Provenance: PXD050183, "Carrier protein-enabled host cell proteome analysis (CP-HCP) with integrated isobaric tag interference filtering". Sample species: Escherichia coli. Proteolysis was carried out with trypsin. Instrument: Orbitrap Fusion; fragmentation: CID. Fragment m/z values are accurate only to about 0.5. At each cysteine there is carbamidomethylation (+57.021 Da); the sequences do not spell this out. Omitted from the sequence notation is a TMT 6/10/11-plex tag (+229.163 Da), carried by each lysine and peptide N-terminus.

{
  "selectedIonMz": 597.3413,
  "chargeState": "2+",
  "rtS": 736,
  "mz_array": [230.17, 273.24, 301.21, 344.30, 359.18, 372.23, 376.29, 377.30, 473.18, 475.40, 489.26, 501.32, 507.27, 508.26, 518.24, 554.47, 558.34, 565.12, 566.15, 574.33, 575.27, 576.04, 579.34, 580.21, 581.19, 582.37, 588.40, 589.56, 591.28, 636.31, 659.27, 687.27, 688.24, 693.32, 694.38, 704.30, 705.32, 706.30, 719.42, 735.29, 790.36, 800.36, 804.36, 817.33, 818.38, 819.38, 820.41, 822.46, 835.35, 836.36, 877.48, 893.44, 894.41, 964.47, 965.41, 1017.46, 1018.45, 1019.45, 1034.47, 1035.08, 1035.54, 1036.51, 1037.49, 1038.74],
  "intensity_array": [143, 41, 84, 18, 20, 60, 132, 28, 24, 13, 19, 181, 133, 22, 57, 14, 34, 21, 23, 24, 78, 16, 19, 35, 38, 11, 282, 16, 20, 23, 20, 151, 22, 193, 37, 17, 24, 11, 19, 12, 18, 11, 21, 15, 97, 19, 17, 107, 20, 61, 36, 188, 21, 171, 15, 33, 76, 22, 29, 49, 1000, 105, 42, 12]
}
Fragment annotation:
y_1+ +K	376.29
y_2+ +M	507.27
y_3+ +E	636.31
y_4+ +G	693.32
y_5+ +E	822.46
y_6+ +A	893.44
b_1+ +A	301.21
b_2+ +A	372.23
b_3+ +E	501.32
b_4+ +G	558.34
b_5+ +E	687.27
b_6+ +M	818.38
y_5-H2O+	804.36
a_1+	273.24
parent-H2O++	588.40
y_1+ 13C	377.30
y_2+ 13C	508.26
b_5+ 13C	688.24
y_4+ 13C	694.38
b_6+ 13C	819.38
y_6+ 13C	894.41
Likeliest peptide: AAEGEMK (near certain)
Molecular formula: C45[13C]8H90N10[15N]2O16S
Theoretical neutral mass: 1192.6528 Da
Mass error: +12.8 ppm
Intensity explained: 43%
Backbone bonds with an ion: 6 of 6
Source protein: Glyceraldehyde-3-phosphate dehydrogenase A (gapA, P0A9B4)
Taxon: Escherichia coli
Observed mass: 1192.668 Da
Peptide ends: one end was not made by the enzyme
Order not shown by the fragments: none